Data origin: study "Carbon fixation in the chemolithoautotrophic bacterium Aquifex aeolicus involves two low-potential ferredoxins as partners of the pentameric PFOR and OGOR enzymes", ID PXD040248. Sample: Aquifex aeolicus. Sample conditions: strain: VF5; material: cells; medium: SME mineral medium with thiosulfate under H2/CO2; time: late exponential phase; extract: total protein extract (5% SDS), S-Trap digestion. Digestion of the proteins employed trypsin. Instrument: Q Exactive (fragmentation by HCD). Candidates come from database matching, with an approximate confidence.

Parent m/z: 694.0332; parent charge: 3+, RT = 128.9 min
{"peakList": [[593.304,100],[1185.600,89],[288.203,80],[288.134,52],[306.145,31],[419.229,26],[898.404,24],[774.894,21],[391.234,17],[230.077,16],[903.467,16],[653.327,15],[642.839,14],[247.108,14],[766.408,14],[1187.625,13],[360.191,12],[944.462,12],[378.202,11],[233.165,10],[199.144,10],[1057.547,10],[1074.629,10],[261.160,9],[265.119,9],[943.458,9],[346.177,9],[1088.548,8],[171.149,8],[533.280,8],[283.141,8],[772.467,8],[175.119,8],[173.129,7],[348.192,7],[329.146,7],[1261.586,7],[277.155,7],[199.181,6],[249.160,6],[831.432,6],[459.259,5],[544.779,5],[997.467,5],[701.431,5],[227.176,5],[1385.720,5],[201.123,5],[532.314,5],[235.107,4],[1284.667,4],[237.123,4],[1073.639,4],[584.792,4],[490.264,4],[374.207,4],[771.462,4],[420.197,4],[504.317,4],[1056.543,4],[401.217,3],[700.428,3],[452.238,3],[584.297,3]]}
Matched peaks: {"593.304": "y10++", "1185.600": "y10+", "288.203": "y2+", "288.134": "b3-H2O+", "306.145": "b3+", "419.229": "b4+", "774.894": "y13++", "391.234": "a4+", "903.467": "y7+", "653.327": "y5+", "642.839": "y11++", "247.108": "int(YT-H2O)", "766.408": "y6+", "360.191": "int(IYT-H2O)", "378.202": "int(IYT)", "233.165": "int(FL-CO)", "261.160": "int(FL)", "265.119": "int(YT)", "1088.548": "y9+", "533.280": "int(PGQHI)", "283.141": "int(PGQ)", "175.119": "y1+", "173.129": "int(TV-CO)", "348.192": "int(SFL)", "277.155": "int(IY)", "199.181": "int(LI-CO)", "249.160": "int(IY-CO)", "831.432": "y14++", "544.779": "y9++", "227.176": "int(LI)", "1385.720": "y12+", "201.123": "int(TV)", "532.314": "b5+", "235.107": "int(SF)", "1284.667": "y11+", "237.123": "y4-NH3++", "584.792": "y10-NH3++", "490.264": "y4+", "420.197": "int(PGQH)", "504.317": "a5+", "401.217": "b4-H2O+", "452.238": "y7++", "584.297": "y10-H2O++"}
Proposed sequence: ASFLIYTVPGQHIYSDIR (almost certain)
Molecular formula: C97H146N24O27; Share of listed intensity explained: 79%; Backbone bonds with an ion: 13 of 17; Protein match: Gliding motility protein (mglA1, O67509); Position in protein: 66-83; Organism: Aquifex aeolicus; Neutral mass: 2079.078 Da; Order not fixed by the main ion series: A1-F3, G10-Q11, S15-D16